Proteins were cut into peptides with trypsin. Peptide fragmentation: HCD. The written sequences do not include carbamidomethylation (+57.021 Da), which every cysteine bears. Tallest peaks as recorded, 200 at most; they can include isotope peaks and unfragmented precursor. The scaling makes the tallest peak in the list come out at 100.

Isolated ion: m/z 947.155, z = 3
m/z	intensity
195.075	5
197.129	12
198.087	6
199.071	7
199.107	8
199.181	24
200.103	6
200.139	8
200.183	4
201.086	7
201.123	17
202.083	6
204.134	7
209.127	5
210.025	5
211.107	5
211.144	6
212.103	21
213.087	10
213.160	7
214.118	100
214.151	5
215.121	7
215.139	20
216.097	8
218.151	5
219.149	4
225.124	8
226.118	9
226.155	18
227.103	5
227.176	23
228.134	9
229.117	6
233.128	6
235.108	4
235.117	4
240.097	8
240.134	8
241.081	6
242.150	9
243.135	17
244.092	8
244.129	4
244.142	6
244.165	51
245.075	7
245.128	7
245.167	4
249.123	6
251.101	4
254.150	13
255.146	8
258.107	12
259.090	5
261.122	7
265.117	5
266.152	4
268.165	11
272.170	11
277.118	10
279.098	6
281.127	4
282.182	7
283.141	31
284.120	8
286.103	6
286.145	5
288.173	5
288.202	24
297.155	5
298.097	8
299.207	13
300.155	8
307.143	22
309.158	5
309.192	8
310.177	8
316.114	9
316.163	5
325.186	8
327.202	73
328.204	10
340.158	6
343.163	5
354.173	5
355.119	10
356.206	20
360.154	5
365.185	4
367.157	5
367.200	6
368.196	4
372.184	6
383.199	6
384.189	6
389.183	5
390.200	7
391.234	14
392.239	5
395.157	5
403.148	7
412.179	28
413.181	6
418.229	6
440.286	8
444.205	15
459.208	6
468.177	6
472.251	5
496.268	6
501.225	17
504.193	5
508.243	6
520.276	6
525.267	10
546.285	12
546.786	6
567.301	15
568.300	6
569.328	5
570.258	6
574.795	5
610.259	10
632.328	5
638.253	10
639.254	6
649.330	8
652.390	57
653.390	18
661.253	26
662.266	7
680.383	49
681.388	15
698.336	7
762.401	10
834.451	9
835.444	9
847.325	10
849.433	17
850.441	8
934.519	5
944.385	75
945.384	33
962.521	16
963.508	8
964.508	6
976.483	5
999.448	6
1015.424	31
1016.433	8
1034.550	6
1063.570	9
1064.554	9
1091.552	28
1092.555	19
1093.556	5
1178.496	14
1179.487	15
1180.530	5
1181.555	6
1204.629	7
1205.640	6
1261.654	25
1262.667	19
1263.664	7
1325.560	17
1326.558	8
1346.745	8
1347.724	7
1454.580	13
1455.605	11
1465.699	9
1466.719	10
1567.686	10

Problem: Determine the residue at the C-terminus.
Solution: Lysine, K.

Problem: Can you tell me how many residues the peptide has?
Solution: A total of 26 residues.

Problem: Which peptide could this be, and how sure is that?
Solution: AQRPNIPGQELGITSDEALSLEEFPK
P(correct): 0.99
Other candidates: none close

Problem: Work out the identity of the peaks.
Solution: {"652.390": "a6", "244.165": "y2", "680.383": "b6", "1091.552": "b10", "1261.654": "b12", "356.206": "b3", "1262.667": "b12 13C", "1092.555": "b10 13C", "653.390": "a6 13C", "226.155": "y2-H2O", "849.433": "y7", "962.521": "b9", "567.301": "b5", "681.388": "b6 13C", "391.234": "y3", "546.285": "b10 2+", "762.401": "y6", "1063.570": "a10", "1465.699": "y13", "834.451": "b8", "649.330": "y5", "850.441": "y7 13C", "1263.664": "b12 13C2", "1204.629": "b11", "520.276": "y4", "200.103": "b2", "568.300": "b5 13C", "1205.640": "b11 13C", "546.786": "b10 2+ 13C", "934.519": "a9", "1093.556": "b10 13C2", "392.239": "y3 13C", "316.163": "y5-H2O 2+", "245.167": "y2 13C"}